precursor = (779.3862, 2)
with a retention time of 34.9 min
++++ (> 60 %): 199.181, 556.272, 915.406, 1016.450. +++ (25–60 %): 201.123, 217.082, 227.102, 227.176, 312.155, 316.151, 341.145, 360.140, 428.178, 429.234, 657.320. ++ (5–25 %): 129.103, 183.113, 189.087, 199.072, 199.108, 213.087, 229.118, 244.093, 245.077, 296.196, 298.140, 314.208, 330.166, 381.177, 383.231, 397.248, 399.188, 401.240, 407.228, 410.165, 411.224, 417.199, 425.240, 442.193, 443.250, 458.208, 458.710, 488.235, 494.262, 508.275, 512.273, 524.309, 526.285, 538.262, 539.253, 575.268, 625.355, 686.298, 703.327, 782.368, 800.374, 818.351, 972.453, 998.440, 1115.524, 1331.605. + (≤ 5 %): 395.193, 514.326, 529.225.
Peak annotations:
mz,ion
556.272,int(PDQSK)
915.406,y8
199.181,a2
1016.450,y9
360.140,y3
217.082,int(SE)
227.176,b2
341.145,int(PDQ)
316.151,int(SEV)
428.178,int(PDQS)
429.234,int(LSEV)
227.102,int(PE)
312.155,int(LSE-H2O)
201.123,int(LS)
1331.605,y12
425.240,b4-H2O
488.235,y4
330.166,int(LSE)
314.208,b3
296.196,b3-H2O
686.298,y6-NH3
1115.524,y10
199.108,int(TP)
703.327,y6
443.250,b4
818.351,y7
625.355,b6-H2O
213.087,int(PD)
298.140,int(SEV-H2O)
417.199,int(SEVT)
575.268,y5
442.193,int(TPDQ)
183.113,int(LS-H2O)
244.093,int(DQ)
245.077,y2-H2O
189.087,int(SE-CO)
199.072,int(SE-H2O)
524.309,b5-H2O
458.710,y8^2 iso1
458.208,y8^2
998.440,y9-H2O
229.118,int(EV)
ID: ILSEVTPDQSKPEN[Deamidated]
Confidence: confident
Next best: nothing close
Monoisotopic mass: 1556.7570 Da
Bond coverage: 10 of 13
Protein match: Protein Mis18-beta (OIP5, O43482)
Position in protein: 216-229

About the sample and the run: Material from Homo sapiens was analysed. Note that fragmentation was by HCD.